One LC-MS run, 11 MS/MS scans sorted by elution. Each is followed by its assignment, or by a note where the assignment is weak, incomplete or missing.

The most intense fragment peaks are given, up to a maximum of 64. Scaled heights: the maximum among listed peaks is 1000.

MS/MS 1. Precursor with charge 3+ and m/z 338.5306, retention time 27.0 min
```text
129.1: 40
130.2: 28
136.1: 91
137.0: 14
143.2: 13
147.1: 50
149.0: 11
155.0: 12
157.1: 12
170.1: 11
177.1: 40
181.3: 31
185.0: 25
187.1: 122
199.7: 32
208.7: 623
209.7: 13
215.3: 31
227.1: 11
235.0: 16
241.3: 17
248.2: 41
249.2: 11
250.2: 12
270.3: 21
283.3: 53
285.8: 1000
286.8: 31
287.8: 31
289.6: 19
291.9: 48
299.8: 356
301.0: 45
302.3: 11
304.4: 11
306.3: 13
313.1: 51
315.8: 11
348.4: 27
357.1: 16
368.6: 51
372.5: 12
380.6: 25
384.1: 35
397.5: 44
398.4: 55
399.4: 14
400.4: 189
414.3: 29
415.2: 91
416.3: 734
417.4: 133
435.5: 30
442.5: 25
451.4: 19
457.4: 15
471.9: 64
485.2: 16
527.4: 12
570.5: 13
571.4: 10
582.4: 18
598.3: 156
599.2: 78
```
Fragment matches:
147.1 y1
248.2 y2
416.3 y4
208.7 y4^2
415.2 y7^2
471.9 y8^2
185.0 b2
598.3 b5
299.8 b5^2
348.4 b6^2
136.1 Y immonium
417.4 y4 M+1
599.2 b5 M+1
Leading candidate: ALHYLPATK (confidence 99%)
Mass error: -0.6 ppm

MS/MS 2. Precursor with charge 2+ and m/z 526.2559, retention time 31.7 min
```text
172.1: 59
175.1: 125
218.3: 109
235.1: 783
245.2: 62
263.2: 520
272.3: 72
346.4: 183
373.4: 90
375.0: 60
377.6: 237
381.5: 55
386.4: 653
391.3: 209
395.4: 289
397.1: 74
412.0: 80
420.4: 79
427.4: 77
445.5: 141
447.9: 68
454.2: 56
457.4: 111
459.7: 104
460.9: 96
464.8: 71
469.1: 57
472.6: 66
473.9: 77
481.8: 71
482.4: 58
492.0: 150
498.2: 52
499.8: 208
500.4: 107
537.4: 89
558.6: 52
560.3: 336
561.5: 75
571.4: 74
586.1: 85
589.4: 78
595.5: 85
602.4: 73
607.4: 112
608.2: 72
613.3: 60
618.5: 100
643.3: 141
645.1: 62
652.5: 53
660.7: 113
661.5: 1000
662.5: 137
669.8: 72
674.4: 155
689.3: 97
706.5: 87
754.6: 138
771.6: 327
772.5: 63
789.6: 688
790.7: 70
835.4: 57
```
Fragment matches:
218.3 y2
346.4 y3
445.5 y4
560.3 y5
661.5 y6
789.6 y7
395.4 y7^2
263.2 b2
391.3 b3
607.4 b5
706.5 b6
427.4 y4-18
386.4 y7-18^2
245.2 b2-18
373.4 b3-18
589.4 b5-18
235.1 a2
561.5 y5 M+1
662.5 y6 M+1
790.7 y7 M+1
Leading candidate: DFQTDVQAK (confidence 99%)
Mass error: -0.9 ppm

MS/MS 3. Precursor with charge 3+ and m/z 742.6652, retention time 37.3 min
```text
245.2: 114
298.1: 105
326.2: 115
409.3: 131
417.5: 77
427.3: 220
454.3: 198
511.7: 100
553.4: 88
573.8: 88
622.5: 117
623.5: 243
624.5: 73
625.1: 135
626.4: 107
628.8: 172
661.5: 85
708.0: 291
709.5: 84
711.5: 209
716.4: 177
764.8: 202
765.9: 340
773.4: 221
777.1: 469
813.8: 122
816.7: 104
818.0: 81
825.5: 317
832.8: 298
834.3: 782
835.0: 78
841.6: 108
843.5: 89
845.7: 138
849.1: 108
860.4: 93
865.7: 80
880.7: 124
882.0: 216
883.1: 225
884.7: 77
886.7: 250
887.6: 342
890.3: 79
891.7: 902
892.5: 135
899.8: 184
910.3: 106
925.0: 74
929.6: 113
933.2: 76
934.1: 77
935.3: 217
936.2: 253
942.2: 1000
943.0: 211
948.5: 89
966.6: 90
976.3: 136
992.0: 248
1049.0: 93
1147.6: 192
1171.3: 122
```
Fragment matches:
711.5 y7
573.8 y11^2
623.5 y12^2
777.1 y15^2
834.3 y16^2
891.7 y17^2
942.2 y18^2
661.5 y19^3
1049.0 y20^2
933.2 y18-18^2
326.2 b3-18
245.2 b2 or y2-17
Leading candidate: EDVTDNSGYVSGYKGAGTYDK (confidence 99%)
Mass error: -1.0 ppm

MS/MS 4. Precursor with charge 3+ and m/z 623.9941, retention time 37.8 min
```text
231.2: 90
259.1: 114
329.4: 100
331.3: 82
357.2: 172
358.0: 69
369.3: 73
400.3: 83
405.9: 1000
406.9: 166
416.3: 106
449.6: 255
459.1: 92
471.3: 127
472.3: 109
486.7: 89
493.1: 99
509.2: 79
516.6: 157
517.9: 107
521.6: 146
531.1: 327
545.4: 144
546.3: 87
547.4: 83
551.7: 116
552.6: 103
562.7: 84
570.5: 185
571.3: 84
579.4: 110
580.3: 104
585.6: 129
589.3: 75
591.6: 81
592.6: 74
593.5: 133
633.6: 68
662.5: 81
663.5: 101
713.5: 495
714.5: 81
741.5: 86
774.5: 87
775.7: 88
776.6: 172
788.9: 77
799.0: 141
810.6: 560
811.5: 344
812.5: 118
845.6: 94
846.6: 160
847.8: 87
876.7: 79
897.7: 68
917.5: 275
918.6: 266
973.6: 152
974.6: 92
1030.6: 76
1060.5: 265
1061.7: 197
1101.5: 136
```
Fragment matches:
416.3 y4
545.4 y5
713.5 y7
897.7 y9
449.6 y9^2
973.6 b9
579.4 b11^2
663.5 b13^2
799.0 b16^2
570.5 b11-18^2
405.9 b8^2 or y8^2
531.1 y10^2 or b10^2
810.6 y8 or b8
1060.5 y10 or b10
714.5 y7 M+1
974.6 b9 M+1
Leading candidate: KLEEGGPVYSPPAEAAVR (confidence 90%)
Mass error: -1.5 ppm

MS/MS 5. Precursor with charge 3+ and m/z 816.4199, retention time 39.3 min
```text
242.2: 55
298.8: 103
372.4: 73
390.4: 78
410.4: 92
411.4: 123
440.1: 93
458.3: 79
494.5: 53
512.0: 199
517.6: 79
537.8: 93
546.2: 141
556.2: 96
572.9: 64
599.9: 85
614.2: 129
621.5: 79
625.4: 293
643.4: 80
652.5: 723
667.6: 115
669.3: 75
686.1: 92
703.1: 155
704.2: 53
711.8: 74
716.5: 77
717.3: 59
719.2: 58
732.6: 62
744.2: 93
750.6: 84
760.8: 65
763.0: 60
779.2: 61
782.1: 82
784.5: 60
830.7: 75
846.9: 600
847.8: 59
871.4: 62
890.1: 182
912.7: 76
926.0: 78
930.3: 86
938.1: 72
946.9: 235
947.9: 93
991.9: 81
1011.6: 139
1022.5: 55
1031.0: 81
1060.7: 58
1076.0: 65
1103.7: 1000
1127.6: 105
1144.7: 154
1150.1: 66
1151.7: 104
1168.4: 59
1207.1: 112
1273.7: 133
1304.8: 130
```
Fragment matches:
1022.5 y9
512.0 y9^2
652.5 y12^2
716.5 y13^2
846.9 y15^2
890.1 y16^2
946.9 y17^2
1103.7 y20^2
242.2 b2
556.2 b5
669.3 b6
1144.7 b10
621.5 b11^2
643.4 y12-18^2
1127.6 b10-17
Leading candidate: IQGQELSPYQPPSPPPKSGFHR (confidence 90%)
Mass error: -0.6 ppm

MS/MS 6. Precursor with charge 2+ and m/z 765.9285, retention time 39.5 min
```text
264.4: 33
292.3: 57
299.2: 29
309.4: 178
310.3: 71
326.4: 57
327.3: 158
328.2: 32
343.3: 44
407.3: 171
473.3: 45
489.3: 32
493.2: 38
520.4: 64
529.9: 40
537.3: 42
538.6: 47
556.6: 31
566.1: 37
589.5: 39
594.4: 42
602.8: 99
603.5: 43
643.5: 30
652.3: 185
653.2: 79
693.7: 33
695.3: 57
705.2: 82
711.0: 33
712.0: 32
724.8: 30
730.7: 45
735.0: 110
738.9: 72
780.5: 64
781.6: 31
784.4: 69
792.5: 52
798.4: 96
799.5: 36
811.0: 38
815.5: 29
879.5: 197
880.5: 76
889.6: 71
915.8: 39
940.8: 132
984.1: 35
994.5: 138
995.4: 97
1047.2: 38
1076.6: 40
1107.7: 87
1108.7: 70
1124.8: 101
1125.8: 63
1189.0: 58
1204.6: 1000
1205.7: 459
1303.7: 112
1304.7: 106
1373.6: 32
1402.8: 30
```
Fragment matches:
705.2 y6
792.5 y7
879.5 y8
994.5 y9
1107.7 y10
1204.6 y11
1303.7 y12
1402.8 y13
327.3 b3
537.3 b5
1124.8 b11
292.3 y2-18
309.4 b3-18
299.2 a3
407.3 y3 or b4-17
652.3 b6 or y12^2
995.4 y9 M+1
1108.7 y10 M+1
1125.8 b11 M+1
1205.7 y11 M+1
1304.7 y12 M+1
Leading candidate: KVVPIDSSANLPYK (confidence 99%)
Mass error: -1.9 ppm

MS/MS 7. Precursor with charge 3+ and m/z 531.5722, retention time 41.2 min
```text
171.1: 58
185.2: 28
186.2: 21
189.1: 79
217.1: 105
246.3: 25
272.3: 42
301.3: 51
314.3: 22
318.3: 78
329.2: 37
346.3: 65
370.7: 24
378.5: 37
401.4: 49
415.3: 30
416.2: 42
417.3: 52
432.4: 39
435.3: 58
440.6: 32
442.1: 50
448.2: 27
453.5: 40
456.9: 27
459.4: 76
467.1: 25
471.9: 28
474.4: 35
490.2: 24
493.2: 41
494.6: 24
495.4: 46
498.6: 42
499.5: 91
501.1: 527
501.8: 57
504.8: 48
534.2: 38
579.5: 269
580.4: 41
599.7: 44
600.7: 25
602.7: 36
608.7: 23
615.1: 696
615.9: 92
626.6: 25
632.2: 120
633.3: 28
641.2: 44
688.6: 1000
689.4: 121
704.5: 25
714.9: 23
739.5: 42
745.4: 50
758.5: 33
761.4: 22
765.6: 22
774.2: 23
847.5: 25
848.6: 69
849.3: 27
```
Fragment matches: none
Leading candidate: none found

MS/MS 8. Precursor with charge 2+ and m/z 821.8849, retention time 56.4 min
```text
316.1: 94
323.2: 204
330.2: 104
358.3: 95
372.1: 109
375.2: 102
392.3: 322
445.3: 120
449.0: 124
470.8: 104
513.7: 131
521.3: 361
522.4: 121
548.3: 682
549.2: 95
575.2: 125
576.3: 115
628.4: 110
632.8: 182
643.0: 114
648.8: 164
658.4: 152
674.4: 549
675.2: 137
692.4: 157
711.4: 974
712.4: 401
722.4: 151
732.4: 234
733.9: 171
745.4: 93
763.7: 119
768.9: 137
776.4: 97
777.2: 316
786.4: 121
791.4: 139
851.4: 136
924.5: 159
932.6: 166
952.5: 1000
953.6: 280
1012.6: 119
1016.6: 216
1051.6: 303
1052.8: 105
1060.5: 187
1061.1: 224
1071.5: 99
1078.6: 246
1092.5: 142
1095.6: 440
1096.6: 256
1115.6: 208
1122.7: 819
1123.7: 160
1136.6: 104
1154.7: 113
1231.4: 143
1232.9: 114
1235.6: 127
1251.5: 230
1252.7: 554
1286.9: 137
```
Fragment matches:
392.3 y3
548.3 y5
711.4 y6
952.5 y8
1051.6 y9
1122.7 y10
358.3 b3
521.3 b4
932.6 b8
1095.6 b9
575.2 b5-17
674.4 b6-17
1078.6 b9-17
330.2 a3
791.4 a7
522.4 b4 M+1
549.2 y5 M+1
712.4 y6 M+1
953.6 y8 M+1
1096.6 b9 M+1
1123.7 y10 M+1
Leading candidate: DNQYAVQIYGVC[Carbamidomethyl]GR (confidence 99%)
Mass error: -1.0 ppm

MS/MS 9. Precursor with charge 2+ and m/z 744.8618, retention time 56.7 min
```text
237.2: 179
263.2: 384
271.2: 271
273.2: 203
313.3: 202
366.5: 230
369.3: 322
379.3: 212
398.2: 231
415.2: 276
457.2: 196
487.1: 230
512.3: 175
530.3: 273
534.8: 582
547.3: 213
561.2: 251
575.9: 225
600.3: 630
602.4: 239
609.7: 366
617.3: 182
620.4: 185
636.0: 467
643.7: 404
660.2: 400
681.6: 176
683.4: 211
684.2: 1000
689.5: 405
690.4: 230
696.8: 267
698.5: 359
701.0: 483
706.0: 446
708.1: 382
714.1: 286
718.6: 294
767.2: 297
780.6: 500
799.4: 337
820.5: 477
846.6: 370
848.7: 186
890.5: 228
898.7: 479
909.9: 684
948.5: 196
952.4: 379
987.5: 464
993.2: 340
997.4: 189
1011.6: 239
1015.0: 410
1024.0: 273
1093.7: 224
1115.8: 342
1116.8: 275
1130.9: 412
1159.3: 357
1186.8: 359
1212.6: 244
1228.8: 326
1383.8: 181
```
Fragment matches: none
Leading candidate: not identified

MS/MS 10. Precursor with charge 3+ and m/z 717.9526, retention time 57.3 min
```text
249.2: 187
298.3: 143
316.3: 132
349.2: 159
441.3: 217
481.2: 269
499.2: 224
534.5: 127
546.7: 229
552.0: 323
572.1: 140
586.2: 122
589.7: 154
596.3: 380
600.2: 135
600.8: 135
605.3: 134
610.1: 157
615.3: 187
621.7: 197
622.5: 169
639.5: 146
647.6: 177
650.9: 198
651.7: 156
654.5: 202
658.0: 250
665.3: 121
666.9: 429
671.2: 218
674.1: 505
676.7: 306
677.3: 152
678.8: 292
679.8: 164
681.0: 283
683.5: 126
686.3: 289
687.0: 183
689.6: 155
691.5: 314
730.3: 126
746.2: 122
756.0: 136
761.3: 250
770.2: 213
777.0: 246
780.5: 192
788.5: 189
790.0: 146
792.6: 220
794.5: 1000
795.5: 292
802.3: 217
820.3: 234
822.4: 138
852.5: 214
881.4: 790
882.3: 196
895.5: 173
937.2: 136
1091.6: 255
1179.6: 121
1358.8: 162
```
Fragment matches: none
Leading candidate: not identified

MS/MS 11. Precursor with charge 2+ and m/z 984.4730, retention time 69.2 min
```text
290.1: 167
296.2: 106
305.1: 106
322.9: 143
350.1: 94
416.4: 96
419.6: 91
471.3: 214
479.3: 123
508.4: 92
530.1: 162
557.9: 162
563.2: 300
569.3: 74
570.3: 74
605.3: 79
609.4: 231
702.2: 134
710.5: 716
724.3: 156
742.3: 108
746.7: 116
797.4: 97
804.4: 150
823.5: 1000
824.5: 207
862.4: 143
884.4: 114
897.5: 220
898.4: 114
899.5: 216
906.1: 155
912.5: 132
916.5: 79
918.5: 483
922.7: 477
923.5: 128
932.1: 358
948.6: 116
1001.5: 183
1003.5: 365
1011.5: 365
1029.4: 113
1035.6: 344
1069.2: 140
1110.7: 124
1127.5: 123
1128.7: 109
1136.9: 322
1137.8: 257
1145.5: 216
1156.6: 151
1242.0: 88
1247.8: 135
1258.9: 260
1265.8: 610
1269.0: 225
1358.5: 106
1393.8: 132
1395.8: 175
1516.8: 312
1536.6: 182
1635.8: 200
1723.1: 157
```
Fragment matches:
563.2 y5
710.5 y6
823.5 y7
922.7 y8
1035.6 y9
1136.9 y10
1265.8 y11
1145.5 b10
1258.9 b11
1635.8 b14
1247.8 y11-18
916.5 b8-17
1127.5 b10-18
1516.8 b13-18
804.4 a7
824.5 y7 M+1
923.5 y8 M+1
1128.7 b10-18 M+1
1137.8 y10 M+1
Leading candidate: LNEGC[Carbamidomethyl]EETLVLFETGTR (confidence 99%)
Mass error: +0.4 ppm

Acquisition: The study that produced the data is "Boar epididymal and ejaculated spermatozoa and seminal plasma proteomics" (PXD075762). organism=Sus scrofa domesticus. The study characterises the proteomes of boar epididymal spermatozoa, ejaculated spermatozoa and seminal plasma to identify seminal plasma proteins bound to ejaculated sperm. Pooled samples from several boars were separated by SDS-PAGE into 20 gel bands each, and each band was analysed by nanoLC-MS/MS, in technical triplicate for the sperm samples. The sample: strain: Pietrain; material: epididymal spermatozoa; health: mature fertile; fraction: gel band 16; extract: SDS extraction, SDS-PAGE in-gel tryptic digest. The digestion used trypsin. Spectra from LTQ Orbitrap Velos, fragmentation method CID. Low-resolution MS/MS; allow 0.5 m/z on fragment masses.